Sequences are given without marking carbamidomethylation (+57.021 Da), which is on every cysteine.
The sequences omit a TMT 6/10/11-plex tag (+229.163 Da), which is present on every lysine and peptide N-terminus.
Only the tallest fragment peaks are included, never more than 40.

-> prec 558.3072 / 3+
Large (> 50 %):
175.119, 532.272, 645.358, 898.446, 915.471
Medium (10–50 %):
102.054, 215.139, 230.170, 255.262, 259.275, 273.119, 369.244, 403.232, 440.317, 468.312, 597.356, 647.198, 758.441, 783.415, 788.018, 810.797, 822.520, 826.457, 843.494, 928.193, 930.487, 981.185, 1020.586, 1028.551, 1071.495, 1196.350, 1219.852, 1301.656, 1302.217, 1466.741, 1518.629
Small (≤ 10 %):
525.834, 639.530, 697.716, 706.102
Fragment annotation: y1 +R (175.119) | y3 +ID (403.232) | y4 +E (532.272) | y5 +L (645.358) | y6 +L (758.441) | y8 +GD (930.487) | b6 (915.471) | b7 +L (1028.551) | y2-17 (273.119) | b2-17 (468.312) | b3-17 (597.356) | b5-17 (783.415) | b6-17 (898.446) | E immonium (102.054) | tag ion (230.170)
Possible identities:
* RVEEGDLLEIDR (0.99)
Modifications: only the fixed ones
Precursor mass error: +0.2 ppm
Share of listed intensity explained: 63%
Backbone bonds with an ion: 6 of 11
Residues the ladder does not order: R1-E4, G5-D6, I10-D11

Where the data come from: Biological source: Mytilus galloprovincialis. The sample: run type: fraction series; material: gills; mixed conditions: control, solvent control (acetone) and TDCPP 10 µg/L at 7 and 28 days; extract: high pH reversed-phase peptide fraction; fraction: fraction 1. Digestion: trypsin. Note that the instrument was LTQ Orbitrap Elite.